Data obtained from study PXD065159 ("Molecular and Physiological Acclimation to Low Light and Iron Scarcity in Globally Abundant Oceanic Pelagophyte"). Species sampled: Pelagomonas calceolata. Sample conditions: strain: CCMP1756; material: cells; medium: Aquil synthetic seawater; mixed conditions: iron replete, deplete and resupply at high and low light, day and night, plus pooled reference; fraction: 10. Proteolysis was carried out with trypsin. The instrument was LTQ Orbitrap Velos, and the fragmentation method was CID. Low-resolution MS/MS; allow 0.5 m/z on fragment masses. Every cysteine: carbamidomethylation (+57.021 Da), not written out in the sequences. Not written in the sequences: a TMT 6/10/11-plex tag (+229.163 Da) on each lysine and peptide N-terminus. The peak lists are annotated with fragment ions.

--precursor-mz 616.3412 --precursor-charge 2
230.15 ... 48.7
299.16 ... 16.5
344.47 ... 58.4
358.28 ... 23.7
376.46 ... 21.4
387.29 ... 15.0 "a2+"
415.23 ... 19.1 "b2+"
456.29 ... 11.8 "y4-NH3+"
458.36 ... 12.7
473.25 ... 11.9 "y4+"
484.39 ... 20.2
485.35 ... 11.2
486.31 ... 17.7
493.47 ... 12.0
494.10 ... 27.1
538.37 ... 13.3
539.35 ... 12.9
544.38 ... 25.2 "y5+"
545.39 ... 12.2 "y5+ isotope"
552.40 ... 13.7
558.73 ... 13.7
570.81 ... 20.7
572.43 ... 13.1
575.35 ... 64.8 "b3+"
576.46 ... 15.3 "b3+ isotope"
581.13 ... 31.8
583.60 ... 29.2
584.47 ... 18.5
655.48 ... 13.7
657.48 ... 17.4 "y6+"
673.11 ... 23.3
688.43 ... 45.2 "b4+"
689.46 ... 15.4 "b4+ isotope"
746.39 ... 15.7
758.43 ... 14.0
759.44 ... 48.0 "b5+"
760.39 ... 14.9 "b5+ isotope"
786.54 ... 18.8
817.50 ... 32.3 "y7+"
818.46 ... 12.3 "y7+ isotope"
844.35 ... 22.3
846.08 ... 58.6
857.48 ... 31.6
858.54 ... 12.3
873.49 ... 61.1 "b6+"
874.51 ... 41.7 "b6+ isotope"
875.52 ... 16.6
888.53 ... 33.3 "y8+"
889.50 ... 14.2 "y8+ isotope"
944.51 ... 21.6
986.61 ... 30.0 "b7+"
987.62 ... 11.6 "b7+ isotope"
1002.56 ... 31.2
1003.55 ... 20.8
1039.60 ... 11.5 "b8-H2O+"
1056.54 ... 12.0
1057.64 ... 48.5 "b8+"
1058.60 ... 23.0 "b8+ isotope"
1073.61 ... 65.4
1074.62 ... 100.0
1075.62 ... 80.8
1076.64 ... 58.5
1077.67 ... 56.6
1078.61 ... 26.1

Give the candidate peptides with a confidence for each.
NACLANLAR, confident, 99%

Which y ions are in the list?
y4, y5, y6, y7 and y8.

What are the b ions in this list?
b2, b3, b4, b5, b6, b7 and b8.

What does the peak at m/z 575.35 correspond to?
At m/z 575.35: b3+, corresponding to the first 3 residues (NAC), charge 1+.

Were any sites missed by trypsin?
There are none.